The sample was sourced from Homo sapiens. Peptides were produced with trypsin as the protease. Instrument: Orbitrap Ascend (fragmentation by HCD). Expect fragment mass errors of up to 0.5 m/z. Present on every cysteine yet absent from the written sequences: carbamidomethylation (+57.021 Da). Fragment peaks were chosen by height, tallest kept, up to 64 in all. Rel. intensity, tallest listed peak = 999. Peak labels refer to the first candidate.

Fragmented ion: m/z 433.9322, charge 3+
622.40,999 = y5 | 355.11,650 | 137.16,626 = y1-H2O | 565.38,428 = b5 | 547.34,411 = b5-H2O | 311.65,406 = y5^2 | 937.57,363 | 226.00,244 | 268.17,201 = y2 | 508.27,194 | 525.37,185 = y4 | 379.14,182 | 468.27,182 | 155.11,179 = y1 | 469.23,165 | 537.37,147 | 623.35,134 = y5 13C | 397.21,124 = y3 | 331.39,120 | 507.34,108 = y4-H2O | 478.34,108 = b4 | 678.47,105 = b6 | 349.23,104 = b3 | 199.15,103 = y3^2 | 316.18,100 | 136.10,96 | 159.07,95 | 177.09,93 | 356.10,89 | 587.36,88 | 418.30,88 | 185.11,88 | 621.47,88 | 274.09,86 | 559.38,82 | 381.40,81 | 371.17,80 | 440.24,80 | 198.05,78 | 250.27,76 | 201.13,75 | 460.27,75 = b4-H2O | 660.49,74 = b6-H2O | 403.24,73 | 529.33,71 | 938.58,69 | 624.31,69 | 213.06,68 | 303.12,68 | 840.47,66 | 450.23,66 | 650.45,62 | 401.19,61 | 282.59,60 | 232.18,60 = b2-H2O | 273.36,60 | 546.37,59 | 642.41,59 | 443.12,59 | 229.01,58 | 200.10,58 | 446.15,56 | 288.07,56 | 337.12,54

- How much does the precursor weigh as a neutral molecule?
  The m/z less the proton mass (1.00728), all multiplied by 3, is 1298.775 Da.

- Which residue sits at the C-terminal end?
  Lysine [K].

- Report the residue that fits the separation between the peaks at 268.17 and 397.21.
  Measured gap 129.04 versus residue mass 129.04: a match to glutamate (E).

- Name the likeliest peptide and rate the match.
  K[+8.0142]LVESLPQEIK[+8.0142]
ID confidence: 0.99
Other possibilities: -

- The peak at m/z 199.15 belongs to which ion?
  You are looking at y3^2 at m/z 199.15, which corresponds to the last 3 residues (EIK), charge 2+.

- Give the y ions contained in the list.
  y1, y2, y3, y4 and y5.

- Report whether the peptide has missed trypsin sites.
  No missed cleavages.